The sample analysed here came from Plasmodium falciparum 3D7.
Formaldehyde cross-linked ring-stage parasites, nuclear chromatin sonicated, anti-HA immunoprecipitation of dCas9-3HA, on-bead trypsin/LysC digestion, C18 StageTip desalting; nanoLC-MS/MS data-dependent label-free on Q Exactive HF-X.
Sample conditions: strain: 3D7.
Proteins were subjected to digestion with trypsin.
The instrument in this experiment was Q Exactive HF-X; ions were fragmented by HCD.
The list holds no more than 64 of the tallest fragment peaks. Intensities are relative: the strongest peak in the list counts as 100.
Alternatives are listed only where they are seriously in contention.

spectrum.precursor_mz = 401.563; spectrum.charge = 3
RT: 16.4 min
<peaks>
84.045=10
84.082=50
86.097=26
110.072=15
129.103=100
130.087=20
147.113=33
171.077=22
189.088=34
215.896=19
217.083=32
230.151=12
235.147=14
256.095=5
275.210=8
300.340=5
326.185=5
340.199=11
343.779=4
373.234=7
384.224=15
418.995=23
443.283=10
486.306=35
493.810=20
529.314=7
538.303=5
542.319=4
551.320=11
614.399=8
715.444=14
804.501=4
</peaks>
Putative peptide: TDTGLTKPNKK
Confidence: confident, 99%
Mods: none | Calculated monoisotopic mass: 1201.6667 Da | Intensity explained: 75% | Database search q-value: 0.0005 | Protein: Spermidine synthase (PF3D7_1129000, Q8II73) | Position in protein: 277-287 | Protein's organism: Plasmodium falciparum | Neutral mass: 1201.667 Da | Residues whose order the peaks leave open: G4-L5, P8-N9
Labelled peaks:
| m/z | ion |
|---|---|
| 129.103 | y1-H2O+ |
| 84.082 | imm K-NH3 |
| 486.306 | y4+ |
| 189.088 | a2+ |
| 147.113 | y1+ |
| 217.083 | b2+ |
| 86.097 | imm L/I |
| 130.087 | y1-NH3+ |
| 493.810 | y9++ |
| 715.444 | y6+ |
| 235.147 | y4-NH3++ |
| 230.151 | int(TK) |
| 340.199 | int(KPN) |
| 551.320 | y10++ |
| 443.283 | y8++ |
| 614.399 | y5+ |
| 275.210 | y2+ |
| 542.319 | y10-H2O++ |